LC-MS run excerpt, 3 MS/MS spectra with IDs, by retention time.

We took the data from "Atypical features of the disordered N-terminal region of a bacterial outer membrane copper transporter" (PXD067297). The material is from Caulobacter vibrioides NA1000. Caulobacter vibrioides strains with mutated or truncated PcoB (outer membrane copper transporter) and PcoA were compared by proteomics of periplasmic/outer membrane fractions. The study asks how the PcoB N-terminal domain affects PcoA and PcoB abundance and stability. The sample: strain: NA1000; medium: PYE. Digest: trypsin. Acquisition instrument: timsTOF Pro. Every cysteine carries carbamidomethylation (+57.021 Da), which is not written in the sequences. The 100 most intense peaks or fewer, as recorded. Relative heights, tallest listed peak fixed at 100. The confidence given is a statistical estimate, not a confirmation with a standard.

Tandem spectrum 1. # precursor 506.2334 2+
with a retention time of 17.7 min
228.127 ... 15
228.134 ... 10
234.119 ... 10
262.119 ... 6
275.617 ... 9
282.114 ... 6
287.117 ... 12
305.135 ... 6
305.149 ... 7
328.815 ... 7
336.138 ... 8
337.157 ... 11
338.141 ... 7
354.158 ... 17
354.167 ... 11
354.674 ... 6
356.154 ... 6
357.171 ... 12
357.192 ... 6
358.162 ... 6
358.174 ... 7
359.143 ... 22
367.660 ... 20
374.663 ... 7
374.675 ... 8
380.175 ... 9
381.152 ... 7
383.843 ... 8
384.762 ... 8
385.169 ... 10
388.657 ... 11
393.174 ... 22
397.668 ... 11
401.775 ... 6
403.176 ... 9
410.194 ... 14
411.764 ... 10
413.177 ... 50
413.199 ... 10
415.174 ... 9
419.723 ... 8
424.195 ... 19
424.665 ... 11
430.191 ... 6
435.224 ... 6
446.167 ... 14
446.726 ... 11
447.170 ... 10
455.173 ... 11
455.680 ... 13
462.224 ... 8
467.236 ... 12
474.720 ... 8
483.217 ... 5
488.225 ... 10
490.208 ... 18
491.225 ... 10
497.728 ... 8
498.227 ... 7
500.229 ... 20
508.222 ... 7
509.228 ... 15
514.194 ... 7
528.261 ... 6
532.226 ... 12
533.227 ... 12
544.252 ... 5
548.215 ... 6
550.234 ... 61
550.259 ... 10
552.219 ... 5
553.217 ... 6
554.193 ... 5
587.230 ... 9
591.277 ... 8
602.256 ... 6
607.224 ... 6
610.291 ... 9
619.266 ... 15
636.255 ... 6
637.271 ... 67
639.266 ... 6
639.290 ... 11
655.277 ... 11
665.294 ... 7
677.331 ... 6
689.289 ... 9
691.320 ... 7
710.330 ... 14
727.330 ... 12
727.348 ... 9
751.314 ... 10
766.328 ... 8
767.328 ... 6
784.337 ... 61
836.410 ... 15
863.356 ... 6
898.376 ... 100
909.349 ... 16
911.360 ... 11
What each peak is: 356.154 y3 +AHE, 413.177 y4 +G, 550.234 y5 +H, 275.617 y5++, 637.271 y6 +S, 784.337 y7 +F, 898.376 y8 +N, 228.134 b2 +LN, 727.348 b7, 338.141 y3-H2O, 532.226 y5-H2O, 619.266 y6-H2O, 766.328 y7-H2O, 357.192 b3-H2O, 639.290 b6-NH3, 710.330 b7-NH3, 424.195 b8-NH3++, 497.728 precursor-NH3++, 498.227 precursor-NH3++ isotope, 767.328 y7-H2O isotope
Shortlist:
  LNFSHGAHE: almost certain

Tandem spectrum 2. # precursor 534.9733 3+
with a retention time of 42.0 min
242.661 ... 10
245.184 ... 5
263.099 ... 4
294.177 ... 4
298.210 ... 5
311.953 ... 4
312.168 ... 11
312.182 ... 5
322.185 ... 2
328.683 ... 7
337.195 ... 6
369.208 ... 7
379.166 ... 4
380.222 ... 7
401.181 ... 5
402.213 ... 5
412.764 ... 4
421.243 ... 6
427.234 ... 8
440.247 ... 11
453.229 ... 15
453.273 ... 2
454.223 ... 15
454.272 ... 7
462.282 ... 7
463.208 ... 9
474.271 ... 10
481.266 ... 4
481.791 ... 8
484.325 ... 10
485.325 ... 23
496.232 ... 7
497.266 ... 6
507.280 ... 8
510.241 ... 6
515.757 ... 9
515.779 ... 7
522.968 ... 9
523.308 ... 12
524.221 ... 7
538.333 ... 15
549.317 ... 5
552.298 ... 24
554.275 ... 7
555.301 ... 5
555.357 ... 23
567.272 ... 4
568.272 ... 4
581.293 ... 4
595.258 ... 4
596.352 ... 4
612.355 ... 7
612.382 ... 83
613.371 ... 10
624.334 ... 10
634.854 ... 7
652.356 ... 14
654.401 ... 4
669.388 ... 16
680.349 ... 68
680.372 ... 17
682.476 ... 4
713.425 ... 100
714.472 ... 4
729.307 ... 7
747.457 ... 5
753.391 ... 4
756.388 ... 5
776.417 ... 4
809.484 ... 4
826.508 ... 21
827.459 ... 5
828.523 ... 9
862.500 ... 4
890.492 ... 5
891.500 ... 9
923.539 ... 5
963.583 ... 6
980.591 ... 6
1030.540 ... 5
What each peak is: 484.325 y4, 242.661 y4++, 555.357 y5 +A, 612.382 y6 +G, 713.425 y7 +T, 826.508 y8 +L, 462.282 y9++ +P, 980.591 y10 +G, 322.185 b3 +HLA, 453.229 b4 +M, 552.298 b5 +V, 312.168 b6++ +A, 680.349 b7 +G, 890.492 b9 +PL, 538.333 y5-NH3, 809.484 y8-NH3, 453.273 y9-H2O++, 481.791 y10-H2O++, 1030.540 b11-H2O, 515.779 b11-H2O++, 652.356 a7, 369.208 int GPLT, 440.247 int PLTGA
Shortlist:
  HLAMVAGPLTGAPLVR: almost certain

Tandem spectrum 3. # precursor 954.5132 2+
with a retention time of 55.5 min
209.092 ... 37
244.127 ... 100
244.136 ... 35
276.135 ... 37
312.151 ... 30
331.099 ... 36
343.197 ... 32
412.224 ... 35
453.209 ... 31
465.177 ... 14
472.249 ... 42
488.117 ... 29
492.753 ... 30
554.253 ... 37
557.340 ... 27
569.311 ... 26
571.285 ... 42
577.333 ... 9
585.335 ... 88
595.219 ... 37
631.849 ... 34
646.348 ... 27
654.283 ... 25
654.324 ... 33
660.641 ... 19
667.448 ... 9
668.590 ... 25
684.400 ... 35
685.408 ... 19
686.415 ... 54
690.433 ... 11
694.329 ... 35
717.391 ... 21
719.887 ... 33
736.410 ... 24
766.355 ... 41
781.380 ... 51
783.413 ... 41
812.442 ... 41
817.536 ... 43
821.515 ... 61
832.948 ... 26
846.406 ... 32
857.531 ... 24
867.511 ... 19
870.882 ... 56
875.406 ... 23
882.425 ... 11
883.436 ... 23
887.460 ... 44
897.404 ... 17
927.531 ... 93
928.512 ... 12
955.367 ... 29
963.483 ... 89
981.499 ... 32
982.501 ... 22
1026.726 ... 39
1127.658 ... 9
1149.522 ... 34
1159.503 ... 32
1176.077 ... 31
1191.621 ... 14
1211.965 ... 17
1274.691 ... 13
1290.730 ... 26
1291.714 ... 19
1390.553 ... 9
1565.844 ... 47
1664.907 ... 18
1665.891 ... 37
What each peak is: 244.127 y2 +PQ, 343.197 y3 +V, 717.391 y6 +VFQ, 927.531 y8 +PL, 1127.658 y10 +TV, 554.253 b7, 781.380 b9 +QV, 882.425 b10 +T, 981.499 b11 +V, 1191.621 b13 +PL, 1290.730 b14 +V, 1565.844 b16 +FQ, 1664.907 b17 +V, 1665.891 y16-NH3, 963.483 b11-H2O, 585.335 int PLVFQ, 982.501 b11 isotope
Shortlist:
  GAPVDGGQVTVPLVFQVPQ: highly likely